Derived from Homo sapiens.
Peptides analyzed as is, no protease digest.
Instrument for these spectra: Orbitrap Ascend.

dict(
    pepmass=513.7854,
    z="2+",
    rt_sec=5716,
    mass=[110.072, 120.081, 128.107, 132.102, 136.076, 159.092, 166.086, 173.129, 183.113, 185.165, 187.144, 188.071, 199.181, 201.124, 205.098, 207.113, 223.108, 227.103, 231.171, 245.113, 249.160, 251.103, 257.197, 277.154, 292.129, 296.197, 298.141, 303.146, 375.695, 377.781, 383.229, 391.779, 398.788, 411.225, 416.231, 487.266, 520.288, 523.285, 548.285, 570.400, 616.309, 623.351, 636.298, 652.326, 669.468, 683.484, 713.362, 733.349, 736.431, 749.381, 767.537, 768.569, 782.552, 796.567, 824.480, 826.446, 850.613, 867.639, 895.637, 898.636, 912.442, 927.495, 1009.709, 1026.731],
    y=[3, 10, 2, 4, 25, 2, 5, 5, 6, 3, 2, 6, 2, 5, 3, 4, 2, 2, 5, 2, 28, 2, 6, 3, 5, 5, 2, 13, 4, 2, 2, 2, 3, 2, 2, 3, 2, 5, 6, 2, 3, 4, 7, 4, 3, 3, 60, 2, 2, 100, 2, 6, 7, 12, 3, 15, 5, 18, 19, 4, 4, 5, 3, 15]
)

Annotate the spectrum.
imm. H (110.072), imm. F (120.081), y1 (166.086), a2 (173.129), b2-H2O (183.113), b2 (201.124), b3-H2O (296.197), int PEA (298.141), y2 (303.146), int LPEA (411.225), y3 (416.231), y4 (487.266), int PEAIH (548.285), y5 (616.309), y6 (713.362), y7 (826.446), y8 (927.495)

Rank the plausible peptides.
VTLPEAIHF
Reliability: firm, 99%